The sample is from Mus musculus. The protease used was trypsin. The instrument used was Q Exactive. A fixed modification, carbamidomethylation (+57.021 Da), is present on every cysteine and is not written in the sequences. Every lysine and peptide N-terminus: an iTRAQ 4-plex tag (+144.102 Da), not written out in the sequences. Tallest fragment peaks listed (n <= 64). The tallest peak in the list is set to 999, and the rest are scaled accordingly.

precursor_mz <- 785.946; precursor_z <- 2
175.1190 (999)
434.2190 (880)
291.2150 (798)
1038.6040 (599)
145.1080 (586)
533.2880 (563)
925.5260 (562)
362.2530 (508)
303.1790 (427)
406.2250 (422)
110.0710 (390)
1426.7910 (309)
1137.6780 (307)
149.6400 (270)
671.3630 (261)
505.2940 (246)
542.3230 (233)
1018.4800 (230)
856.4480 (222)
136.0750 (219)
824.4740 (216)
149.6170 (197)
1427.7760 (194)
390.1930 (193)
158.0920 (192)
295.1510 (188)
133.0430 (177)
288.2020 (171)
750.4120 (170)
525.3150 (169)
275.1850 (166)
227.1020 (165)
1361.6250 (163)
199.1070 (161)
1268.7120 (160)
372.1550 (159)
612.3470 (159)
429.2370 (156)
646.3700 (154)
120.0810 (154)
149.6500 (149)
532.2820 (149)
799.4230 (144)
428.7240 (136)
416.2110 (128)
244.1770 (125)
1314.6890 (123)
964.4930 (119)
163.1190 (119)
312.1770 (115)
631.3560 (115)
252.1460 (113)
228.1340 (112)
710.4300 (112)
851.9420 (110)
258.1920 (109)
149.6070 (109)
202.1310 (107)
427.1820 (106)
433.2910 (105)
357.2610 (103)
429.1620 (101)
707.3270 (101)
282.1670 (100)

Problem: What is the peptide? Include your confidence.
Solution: GTMVLTNLTALHR [99%]

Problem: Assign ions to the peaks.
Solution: 175.1190 [y1]; 434.2190 [b3]; 1038.6040 [y9]; 145.1080 [whole tag]; 533.2880 [b4]; 925.5260 [y8]; 303.1790 [b2]; 406.2250 [a3]; 110.0710 [H immonium]; 1137.6780 [y10]; 505.2940 [a4]; 824.4740 [y7]; 158.0920 [y1-NH3]; 295.1510 [y2-NH3]; 275.1850 [a2]; 1268.7120 [y11]; 646.3700 [b5]; 416.2110 [b3-H2O]; 312.1770 [y2]; 228.1340 [internal-NL]; 710.4300 [y6]; 202.1310 [b1]

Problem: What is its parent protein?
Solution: Cytochrome P450 2J6 (Cyp2j6, O54750), residues 397 to 409; the same sequence is also encoded elsewhere (other genes: 2).

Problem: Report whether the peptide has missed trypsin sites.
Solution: The peptide contains none.

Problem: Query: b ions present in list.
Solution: b1, b2, b3, b4 and b5.

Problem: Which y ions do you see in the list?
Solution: y1, y2, y6, y7, y8, y9, y10 and y11.